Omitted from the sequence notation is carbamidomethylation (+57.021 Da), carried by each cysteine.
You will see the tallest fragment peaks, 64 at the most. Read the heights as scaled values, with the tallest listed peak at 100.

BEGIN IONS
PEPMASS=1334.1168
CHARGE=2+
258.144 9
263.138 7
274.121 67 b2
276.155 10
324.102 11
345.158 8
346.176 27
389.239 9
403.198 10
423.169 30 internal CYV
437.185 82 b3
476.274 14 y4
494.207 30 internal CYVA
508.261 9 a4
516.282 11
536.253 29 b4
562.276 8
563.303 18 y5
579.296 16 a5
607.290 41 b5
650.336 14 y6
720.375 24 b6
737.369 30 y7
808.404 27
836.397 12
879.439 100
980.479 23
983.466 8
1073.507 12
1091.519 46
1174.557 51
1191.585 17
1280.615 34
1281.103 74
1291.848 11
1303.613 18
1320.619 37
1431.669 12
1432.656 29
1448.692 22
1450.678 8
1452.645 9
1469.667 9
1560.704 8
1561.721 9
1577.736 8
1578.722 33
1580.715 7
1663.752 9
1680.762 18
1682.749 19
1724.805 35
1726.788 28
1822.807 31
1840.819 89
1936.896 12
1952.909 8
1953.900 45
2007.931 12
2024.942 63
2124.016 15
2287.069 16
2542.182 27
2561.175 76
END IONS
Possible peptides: {"LCYVALDFEQEMTTAASSSSLEKS": "probable"}
Formula: C113H179N27O43S2; Calculated monoisotopic mass: 2666.2091 Da; Precursor error: +3.7 ppm; Explained intensity: 25%; Species: Nematostella vectensis; Precursor neutral mass: 2666.219 Da; Order not fixed by the main ion series: L1-C2, D7-S17, L21-S24

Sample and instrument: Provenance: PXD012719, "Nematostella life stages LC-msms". Taxon: Nematostella vectensis. Digestion: trypsin. Instrument = Q Exactive. Where isotope peaks gave a fragment's charge, it was converted to its singly charged m/z.